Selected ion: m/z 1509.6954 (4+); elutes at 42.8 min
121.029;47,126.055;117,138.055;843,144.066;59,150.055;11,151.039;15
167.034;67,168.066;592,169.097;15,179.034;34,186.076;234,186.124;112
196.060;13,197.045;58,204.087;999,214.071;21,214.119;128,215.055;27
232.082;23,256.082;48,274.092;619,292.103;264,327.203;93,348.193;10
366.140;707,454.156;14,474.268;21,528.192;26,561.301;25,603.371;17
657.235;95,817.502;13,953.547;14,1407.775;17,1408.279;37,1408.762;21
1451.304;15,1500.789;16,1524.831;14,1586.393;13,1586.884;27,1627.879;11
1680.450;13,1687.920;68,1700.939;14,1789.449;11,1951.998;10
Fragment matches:
oxonium HexNAc fragment: 138.055
oxonium HexNAc fragment: 144.066
oxonium HexNAc-2H2O: 168.066
oxonium HexNAc-H2O: 186.076
a2: 186.124
oxonium HexNAc: 204.087
b2: 214.119
b3: 327.203
IFS internal: 348.193
oxonium HexHexNAc: 366.140
b4: 474.268
oxonium Hex2HexNAc: 528.192
b5: 561.301
y5: 603.371
y7: 817.502
b9-H2O: 953.547
Y0++: 1586.393
Y0++ isotope: 1586.884
Y1++: 1687.920
Y2++: 1789.449
Sequences that fit:
1. NVIFSPLSISTALAFLSLGAHNTTLTEILK, glycosylated (about 2864 Da of glycan, composition uncertain) - good

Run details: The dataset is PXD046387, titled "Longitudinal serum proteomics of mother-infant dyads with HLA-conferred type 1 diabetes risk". Taxon: Homo sapiens. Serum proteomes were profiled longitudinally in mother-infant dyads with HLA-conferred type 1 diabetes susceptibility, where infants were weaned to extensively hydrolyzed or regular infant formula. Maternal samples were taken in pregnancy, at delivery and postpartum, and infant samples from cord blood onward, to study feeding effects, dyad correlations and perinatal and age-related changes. Recorded for this sample: material: serum; clinical group: HLA-conferred type 1 diabetes risk; time: time of delivery. The sample was digested using trypsin. The peptide ions were fragmented by HCD; the mass spectrometer was Q Exactive HF.